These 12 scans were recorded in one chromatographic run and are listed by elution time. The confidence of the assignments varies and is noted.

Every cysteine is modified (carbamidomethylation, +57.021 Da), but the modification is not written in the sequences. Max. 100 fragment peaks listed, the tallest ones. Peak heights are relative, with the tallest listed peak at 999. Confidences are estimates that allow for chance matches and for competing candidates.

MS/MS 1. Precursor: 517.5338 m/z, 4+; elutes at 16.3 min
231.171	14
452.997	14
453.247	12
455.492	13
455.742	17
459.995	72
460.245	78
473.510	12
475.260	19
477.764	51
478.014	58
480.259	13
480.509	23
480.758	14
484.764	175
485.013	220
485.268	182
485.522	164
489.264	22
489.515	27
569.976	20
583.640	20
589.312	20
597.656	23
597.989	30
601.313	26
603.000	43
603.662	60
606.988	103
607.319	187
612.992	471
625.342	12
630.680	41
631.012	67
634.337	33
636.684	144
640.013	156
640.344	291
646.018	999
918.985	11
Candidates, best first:
1) EVRERAARQGRNPSTGAVL (prob. 90%)
Precursor mass error: -1.6 ppm
Bond coverage: 4 of 18
Peak annotations: 646.02 [b18³⁺]; 612.99 [b17³⁺]; 589.31 [b16³⁺]; 475.26 [b12³⁺]; 231.17 [y2]; 918.99 [b17²⁺]

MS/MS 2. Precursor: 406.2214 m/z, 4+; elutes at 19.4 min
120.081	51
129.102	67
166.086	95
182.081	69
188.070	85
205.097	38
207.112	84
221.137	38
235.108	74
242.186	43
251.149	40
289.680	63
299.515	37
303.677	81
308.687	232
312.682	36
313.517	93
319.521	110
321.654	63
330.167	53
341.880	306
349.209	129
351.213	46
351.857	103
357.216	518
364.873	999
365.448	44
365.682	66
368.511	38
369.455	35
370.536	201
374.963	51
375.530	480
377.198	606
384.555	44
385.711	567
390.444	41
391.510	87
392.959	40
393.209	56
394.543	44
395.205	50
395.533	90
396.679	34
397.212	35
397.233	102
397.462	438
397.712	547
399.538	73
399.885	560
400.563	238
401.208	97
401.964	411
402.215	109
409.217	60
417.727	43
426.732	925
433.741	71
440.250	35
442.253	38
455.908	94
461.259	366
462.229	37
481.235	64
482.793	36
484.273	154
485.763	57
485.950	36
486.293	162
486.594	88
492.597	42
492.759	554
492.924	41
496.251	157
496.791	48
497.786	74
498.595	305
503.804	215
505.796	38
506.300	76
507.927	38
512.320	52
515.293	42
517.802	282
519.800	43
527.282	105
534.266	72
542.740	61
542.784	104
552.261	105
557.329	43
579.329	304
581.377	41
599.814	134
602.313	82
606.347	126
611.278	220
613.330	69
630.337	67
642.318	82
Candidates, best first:
1) KQLREDLKDSSRF (prob. 99%)
Precursor mass error: -1.2 ppm
Bond coverage: 8 of 12
Peak annotations: 426.73 [y7²⁺]; 377.20 [b6-NH3²⁺]; 385.71 [b6²⁺]; 357.22 [int. DLK]; 401.96 [precursor-NH3⁴⁺]; 498.60 [y12³⁺]; 611.28 [y5]; 496.25 [y4]; 402.22 [precursor-NH3⁴⁺ 13C]; 166.09 [y1]; 455.91 [y11³⁺]; 506.30 [b8²⁺]; 497.79 [b8-NH3²⁺]; 433.74 [b7-NH3²⁺]; 409.22 [y3]; 120.08 [b2-H2O²⁺]; 417.73 [y7-H2O²⁺]; 442.25 [b7²⁺]

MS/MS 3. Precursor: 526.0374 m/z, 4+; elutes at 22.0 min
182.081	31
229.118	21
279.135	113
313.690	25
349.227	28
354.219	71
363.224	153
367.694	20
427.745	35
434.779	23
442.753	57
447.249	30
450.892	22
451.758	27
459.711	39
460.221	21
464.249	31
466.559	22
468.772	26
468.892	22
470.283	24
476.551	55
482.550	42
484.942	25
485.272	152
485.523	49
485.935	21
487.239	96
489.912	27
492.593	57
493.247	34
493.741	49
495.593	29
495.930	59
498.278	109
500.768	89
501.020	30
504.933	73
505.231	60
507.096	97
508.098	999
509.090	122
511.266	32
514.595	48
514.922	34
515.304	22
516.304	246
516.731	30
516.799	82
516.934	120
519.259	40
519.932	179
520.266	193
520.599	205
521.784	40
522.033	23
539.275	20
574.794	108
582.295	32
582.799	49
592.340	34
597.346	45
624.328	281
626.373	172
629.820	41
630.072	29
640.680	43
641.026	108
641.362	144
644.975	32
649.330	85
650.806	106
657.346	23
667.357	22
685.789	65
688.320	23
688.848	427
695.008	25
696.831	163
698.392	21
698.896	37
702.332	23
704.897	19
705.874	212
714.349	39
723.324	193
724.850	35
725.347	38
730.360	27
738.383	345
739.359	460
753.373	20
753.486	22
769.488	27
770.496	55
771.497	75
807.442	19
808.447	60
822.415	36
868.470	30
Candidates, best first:
1) GGRNIKVEVAQARAPRESY (prob. 90%)
Precursor mass error: +0.8 ppm
Bond coverage: 7 of 18
Peak annotations: 688.85 [y12²⁺]; 738.38 [y13²⁺]; 624.33 [y11²⁺]; 626.37 [b6]; 363.22 [b7²⁺]; 498.28 [b5]; 574.79 [y10²⁺]; 354.22 [b7-H2O²⁺]; 492.59 [y13³⁺]; 521.78 [precursor-NH3⁴⁺]; 427.75 [b8²⁺]; 182.08 [y1]; 313.69 [b6²⁺]; 470.28 [a5]; 522.03 [precursor-NH3⁴⁺ 13C]; 539.28 [y9²⁺]

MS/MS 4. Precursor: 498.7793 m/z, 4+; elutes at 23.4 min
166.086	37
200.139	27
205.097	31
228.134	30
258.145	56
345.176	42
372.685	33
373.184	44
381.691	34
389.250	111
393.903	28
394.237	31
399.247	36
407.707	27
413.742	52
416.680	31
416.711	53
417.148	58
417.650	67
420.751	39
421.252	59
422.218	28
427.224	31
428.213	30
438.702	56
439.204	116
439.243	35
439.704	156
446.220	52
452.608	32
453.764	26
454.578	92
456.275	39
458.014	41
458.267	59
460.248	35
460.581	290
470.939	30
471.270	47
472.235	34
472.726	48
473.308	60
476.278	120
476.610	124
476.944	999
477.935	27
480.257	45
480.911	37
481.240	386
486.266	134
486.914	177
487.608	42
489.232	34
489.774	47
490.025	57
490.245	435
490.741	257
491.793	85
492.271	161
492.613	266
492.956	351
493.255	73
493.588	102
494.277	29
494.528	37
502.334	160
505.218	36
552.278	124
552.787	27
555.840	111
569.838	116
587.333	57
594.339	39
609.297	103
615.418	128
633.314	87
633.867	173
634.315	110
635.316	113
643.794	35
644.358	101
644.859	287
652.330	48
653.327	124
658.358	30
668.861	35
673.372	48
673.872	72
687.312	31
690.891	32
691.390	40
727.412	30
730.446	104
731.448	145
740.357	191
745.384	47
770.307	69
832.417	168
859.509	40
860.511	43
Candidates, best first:
1) RRVVATEVAKSSVEAARY (prob. 90%)
Precursor mass error: -1.6 ppm
Bond coverage: 5 of 17
Peak annotations: 633.87 [b12-H2O²⁺]; 555.84 [b10²⁺]; 609.30 [y5]; 491.79 [b9²⁺]; 480.26 [y4]; 456.28 [b8²⁺]; 494.53 [precursor-NH3⁴⁺]; 494.28 [precursor-H2O⁴⁺]

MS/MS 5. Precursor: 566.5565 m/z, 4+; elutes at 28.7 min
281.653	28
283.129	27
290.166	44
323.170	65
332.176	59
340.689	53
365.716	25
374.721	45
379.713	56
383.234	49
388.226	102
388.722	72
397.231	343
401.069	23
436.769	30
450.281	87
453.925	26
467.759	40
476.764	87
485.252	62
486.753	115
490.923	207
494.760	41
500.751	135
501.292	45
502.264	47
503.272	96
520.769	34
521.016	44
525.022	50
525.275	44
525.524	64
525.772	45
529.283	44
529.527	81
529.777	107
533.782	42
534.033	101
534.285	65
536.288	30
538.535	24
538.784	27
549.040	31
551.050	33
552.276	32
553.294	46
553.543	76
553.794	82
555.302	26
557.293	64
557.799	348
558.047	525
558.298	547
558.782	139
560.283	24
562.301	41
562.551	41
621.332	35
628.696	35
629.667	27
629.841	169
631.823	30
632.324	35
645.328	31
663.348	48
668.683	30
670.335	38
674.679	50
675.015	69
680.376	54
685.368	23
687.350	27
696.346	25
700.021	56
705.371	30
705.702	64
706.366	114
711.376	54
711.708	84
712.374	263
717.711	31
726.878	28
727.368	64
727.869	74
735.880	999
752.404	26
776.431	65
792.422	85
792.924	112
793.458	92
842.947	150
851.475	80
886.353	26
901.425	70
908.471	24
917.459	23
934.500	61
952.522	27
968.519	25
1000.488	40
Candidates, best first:
1) KLAHETLPDQEEKRVQTQL (prob. 99%)
Precursor mass error: +0.0 ppm
Bond coverage: 12 of 18
Peak annotations: 735.88 [y12²⁺]; 558.30 [b10-H2O²⁺]; 397.23 [b7²⁺]; 712.37 [y18³⁺]; 490.92 [y12³⁺]; 629.84 [y10²⁺]; 842.95 [y14²⁺]; 558.78 [b10-NH3²⁺]; 792.92 [y13²⁺ 13C]; 388.23 [b7-H2O²⁺]; 503.27 [b9²⁺]; 793.46 [b7]; 450.28 [b4]; 792.42 [y13²⁺]; 711.71 [b18³⁺ 13C]; 727.87 [y12-NH3²⁺ 13C]; 388.72 [b7-NH3²⁺]; 675.02 [y17³⁺ 13C]; 776.43 [b7-NH3]; 727.37 [y12-NH3²⁺]; 557.29 [y9-NH3²⁺]; 332.18 [b6-NH3²⁺]; 711.38 [b18³⁺]; 680.38 [b6]; 340.69 [b6²⁺]; 674.68 [y17³⁺]; 663.35 [b6-NH3]; 501.29 [y8²⁺]; 290.17 [b5²⁺]; 562.30 [y14³⁺]; 494.76 [b9-NH3²⁺]; 621.33 [y10-NH3²⁺]; 632.32 [b11²⁺ 13C]; 436.77 [y7²⁺]; 631.82 [b11²⁺]; 668.68 [b17³⁺]; 281.65 [b5-NH3²⁺]; 726.88 [y12-H2O²⁺]; 687.35 [y11²⁺]; 696.35 [b12²⁺]

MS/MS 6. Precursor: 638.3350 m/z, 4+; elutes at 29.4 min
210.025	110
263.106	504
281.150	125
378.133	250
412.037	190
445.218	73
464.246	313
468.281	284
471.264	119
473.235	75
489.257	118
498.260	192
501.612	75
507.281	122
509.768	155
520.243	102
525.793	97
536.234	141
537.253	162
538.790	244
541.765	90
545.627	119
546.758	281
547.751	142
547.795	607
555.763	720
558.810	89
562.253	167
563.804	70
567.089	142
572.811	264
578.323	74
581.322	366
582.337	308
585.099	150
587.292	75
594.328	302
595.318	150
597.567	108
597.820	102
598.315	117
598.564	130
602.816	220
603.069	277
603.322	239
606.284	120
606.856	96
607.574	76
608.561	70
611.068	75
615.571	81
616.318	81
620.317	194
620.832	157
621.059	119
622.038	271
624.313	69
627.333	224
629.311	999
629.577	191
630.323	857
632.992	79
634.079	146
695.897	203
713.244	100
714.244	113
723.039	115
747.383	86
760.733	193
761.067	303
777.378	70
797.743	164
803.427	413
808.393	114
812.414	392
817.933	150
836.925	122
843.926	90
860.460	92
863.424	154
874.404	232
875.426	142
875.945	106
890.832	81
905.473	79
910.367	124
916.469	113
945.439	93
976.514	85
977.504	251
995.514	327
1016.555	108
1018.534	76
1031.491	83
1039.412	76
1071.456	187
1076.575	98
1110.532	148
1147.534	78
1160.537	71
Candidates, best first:
1) AAQIRNFDDENLIDKKNARRY (prob. 99%)
Precursor mass error: +0.4 ppm
Bond coverage: 10 of 20
Peak annotations: 803.43 [y19³⁺]; 582.34 [y9²⁺]; 761.07 [y18³⁺ 13C]; 468.28 [y7²⁺]; 603.07 [y19⁴⁺ 13C]; 603.32 [y19⁴⁺ 13C2]; 602.82 [y19⁴⁺]; 695.90 [y11²⁺]; 760.73 [y18³⁺]; 863.42 [b15-H2O²⁺]; 817.93 [y13²⁺]; 634.08 [precursor-NH3⁴⁺]; 507.28 [y12³⁺]; 545.63 [y13³⁺]; 723.04 [y17³⁺]; 808.39 [b14²⁺]; 916.47 [b8]; 525.79 [y8²⁺]; 1031.49 [b9]; 632.99 [y15³⁺]; 1160.54 [b10]

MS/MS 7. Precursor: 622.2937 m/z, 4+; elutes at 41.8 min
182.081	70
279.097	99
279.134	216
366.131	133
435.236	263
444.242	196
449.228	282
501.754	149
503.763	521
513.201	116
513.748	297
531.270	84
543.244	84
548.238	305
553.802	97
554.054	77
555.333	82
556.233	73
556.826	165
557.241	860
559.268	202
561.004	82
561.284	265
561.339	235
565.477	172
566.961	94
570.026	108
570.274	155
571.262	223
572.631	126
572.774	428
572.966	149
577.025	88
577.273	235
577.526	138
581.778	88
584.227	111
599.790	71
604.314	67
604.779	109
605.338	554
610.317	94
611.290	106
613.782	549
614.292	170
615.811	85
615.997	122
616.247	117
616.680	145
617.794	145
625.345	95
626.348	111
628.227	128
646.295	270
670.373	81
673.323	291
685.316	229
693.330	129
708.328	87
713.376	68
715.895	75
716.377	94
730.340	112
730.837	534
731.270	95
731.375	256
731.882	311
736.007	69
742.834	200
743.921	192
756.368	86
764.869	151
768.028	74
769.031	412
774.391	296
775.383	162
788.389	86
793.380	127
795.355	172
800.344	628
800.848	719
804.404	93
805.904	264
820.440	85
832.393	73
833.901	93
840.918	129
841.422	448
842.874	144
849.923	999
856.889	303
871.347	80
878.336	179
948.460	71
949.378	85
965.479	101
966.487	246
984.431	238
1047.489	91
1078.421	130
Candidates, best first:
1) RCLTDKIDDIDDEACKKEVY (prob. 99%)
Precursor mass error: -0.3 ppm
Bond coverage: 12 of 19
Peak annotations: 800.85 [y13²⁺ 13C]; 800.34 [y13²⁺]; 730.84 [b12²⁺]; 769.03 [b19³⁺]; 856.89 [y14²⁺]; 513.75 [y8²⁺]; 774.39 [b6]; 673.32 [b11²⁺]; 449.23 [y7²⁺]; 646.30 [b5]; 435.24 [b7-H2O²⁺]; 685.32 [y11²⁺]; 571.26 [y9²⁺]; 559.27 [b9²⁺]; 742.83 [y12²⁺]; 444.24 [b7²⁺]; 795.36 [b13²⁺]; 614.29 [y15³⁺]; 501.75 [b8²⁺]; 617.79 [precursor-H2O⁴⁺]; 615.81 [b10²⁺]; 531.27 [b4]; 182.08 [y1]; 736.01 [b18³⁺]

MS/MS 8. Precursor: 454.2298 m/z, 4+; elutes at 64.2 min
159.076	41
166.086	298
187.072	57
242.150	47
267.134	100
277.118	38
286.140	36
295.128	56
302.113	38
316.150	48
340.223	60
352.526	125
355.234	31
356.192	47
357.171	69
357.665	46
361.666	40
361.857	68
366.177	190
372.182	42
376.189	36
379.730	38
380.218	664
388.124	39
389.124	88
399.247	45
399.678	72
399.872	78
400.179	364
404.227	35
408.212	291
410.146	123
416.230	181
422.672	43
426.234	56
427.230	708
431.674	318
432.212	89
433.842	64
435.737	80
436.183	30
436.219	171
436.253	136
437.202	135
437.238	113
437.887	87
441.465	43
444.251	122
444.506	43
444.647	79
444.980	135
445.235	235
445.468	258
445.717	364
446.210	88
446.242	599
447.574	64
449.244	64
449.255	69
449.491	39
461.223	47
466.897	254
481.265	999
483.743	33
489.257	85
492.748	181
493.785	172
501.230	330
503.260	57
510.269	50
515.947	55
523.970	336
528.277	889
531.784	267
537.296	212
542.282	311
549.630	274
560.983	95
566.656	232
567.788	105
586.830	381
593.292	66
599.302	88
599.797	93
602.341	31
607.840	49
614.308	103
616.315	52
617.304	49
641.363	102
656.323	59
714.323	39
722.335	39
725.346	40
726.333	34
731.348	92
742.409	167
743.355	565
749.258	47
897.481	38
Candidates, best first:
1) GAGHKGLFDTVNNSLHF (prob. 90%)
Precursor mass error: -0.4 ppm
Bond coverage: 6 of 16
Peak annotations: 542.28 [b11²⁺]; 166.09 [y1]; 466.90 [b14³⁺]; 366.18 [y6²⁺]; 492.75 [b10²⁺]; 416.23 [y3]; 731.35 [y6]; 599.30 [b12²⁺]; 437.89 [b13³⁺]; 399.87 [b12³⁺]; 357.17 [y6-H2O²⁺]; 361.86 [b11³⁺]; 656.32 [b13²⁺]; 503.26 [y4]; 617.30 [y5]; 357.67 [y6-NH3²⁺]; 714.32 [y6-NH3]; 483.74 [b10-H2O²⁺]

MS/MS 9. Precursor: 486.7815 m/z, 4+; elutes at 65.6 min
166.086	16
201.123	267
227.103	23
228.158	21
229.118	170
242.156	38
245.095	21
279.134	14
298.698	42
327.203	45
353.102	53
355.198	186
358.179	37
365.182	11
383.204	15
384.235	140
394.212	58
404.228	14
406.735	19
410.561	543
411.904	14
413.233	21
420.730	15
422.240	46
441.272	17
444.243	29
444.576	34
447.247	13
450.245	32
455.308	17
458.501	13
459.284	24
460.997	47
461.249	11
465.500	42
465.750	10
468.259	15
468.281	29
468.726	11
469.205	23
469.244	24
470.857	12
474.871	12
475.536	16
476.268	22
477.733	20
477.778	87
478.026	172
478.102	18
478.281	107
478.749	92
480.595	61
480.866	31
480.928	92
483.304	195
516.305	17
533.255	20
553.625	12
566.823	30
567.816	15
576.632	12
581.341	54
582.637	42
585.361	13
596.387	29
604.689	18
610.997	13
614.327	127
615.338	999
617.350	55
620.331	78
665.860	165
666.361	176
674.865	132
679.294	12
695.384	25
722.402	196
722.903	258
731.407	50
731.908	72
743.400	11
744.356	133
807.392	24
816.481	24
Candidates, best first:
1) RNLVIDTTKLPNGRSIF (prob. 90%)
Precursor mass error: +0.8 ppm
Bond coverage: 7 of 16
Peak annotations: 722.90 [y13-H2O²⁺ 13C]; 722.40 [y13-H2O²⁺]; 483.30 [b4]; 666.36 [y12-H2O²⁺ 13C]; 665.86 [y12-H2O²⁺]; 384.24 [b3]; 674.87 [y12²⁺]; 731.91 [y13²⁺ 13C]; 617.35 [y11²⁺]; 731.41 [y13²⁺]; 327.20 [int. NLV]; 298.70 [b5²⁺]; 242.16 [b4²⁺]; 450.25 [y12³⁺]; 566.82 [y10²⁺]; 596.39 [b5]; 406.74 [b7²⁺]; 455.31 [a4]; 441.27 [int. LVID]; 516.31 [y9²⁺]; 166.09 [y1]; 411.90 [y11³⁺]

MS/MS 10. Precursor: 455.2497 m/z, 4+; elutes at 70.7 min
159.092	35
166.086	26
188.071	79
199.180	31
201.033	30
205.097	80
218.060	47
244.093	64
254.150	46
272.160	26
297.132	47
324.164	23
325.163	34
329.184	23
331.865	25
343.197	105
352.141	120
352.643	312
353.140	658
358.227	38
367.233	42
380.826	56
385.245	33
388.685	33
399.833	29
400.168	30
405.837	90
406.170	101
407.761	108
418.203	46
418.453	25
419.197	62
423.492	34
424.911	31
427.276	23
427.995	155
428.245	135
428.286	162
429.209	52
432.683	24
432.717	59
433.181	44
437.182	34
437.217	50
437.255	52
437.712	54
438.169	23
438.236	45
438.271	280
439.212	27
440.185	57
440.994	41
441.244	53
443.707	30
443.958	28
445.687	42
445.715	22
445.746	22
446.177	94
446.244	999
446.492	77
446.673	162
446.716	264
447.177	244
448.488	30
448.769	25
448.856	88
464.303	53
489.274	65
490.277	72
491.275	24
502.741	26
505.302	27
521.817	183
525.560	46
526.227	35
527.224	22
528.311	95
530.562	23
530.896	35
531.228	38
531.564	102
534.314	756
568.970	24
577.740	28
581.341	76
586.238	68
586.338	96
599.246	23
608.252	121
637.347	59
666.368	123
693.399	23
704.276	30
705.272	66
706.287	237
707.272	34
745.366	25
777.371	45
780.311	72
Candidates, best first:
1) GCSKLTEDLVARVEKL (prob. 99%)
Precursor mass error: -1.1 ppm
Bond coverage: 10 of 15
Peak annotations: 534.31 [y14³⁺]; 521.82 [y9²⁺]; 407.76 [y7²⁺]; 586.34 [y10²⁺]; 464.30 [y8²⁺]; 441.24 [y15⁴⁺ 13C]; 218.06 [b2]; 440.99 [y15⁴⁺]; 358.23 [y6²⁺]; 388.69 [b7²⁺]; 424.91 [y11³⁺]; 505.30 [y13³⁺]; 502.74 [b9²⁺]; 693.40 [y12²⁺]; 324.16 [b6²⁺]

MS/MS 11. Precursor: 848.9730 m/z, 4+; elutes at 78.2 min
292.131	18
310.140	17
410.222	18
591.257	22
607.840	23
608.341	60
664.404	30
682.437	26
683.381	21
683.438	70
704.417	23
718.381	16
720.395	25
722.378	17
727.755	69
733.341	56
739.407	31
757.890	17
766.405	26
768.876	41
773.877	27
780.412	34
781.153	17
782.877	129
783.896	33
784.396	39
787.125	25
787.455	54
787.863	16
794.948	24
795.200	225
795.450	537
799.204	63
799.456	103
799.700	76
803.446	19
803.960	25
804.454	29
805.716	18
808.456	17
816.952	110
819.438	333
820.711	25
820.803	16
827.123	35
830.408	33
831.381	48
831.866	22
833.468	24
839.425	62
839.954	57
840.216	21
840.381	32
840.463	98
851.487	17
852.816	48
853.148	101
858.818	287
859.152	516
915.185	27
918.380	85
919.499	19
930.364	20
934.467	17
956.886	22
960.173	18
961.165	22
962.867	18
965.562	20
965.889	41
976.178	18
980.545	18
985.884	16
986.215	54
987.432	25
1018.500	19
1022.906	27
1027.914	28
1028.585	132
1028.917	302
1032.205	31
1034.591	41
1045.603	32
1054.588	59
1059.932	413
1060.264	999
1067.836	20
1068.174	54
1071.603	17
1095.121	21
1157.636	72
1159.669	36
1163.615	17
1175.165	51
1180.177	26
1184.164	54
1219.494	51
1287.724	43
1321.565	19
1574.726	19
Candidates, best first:
1) NTPADVIGVRGSDVIIVGRGVIKAADPAAAAKQY (prob. 90%)
Precursor mass error: +1.6 ppm
Bond coverage: 9 of 33
Peak annotations: 1060.26 [y32³⁺ 13C]; 795.45 [y32⁴⁺ 13C]; 859.15 [b26³⁺ 13C]; 1059.93 [y32³⁺]; 819.44 [y8]; 1028.92 [b32³⁺ 13C]; 858.82 [b26³⁺]; 795.20 [y32⁴⁺]; 1028.59 [b32³⁺]; 986.22 [b31³⁺ 13C]; 1287.72 [b26²⁺]; 965.89 [y29³⁺ 13C]; 704.42 [y21³⁺]; 1095.12 [b22²⁺]; 965.56 [y29³⁺]; 292.13 [y2-H2O]; 980.55 [b20-NH3²⁺]; 410.22 [y8²⁺]; 934.47 [y9]; 722.38 [y7]; 310.14 [y2]; 985.88 [b31³⁺]

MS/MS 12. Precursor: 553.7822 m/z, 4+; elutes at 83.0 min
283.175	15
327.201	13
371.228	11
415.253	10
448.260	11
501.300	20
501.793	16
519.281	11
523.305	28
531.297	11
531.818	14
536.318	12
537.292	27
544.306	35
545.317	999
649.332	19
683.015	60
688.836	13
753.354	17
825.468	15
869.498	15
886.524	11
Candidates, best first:
1) IHTLLEEAENERM(+15.99)HLITF (prob. 60%)
Peak annotations: 683.02 [b17³⁺]; 649.33 [b16³⁺]; 753.35 [y12²⁺]; 869.50 [y7-CH4SO]; 688.84 [y11²⁺]

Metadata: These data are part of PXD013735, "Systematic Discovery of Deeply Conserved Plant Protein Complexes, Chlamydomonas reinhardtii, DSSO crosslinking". This one is from Chlamydomonas reinhardtii. Recorded for this sample: run type: fraction series; strain: UTEX 90; material: whole-cell native extract; treatment: DSSO crosslinking (0.5 mM, 1 hour); extract: size exclusion chromatography fraction of native extract; fraction: SEC fraction 13. The digest was prepared with chymotrypsin. Acquisition: CID on Orbitrap Fusion Lumos.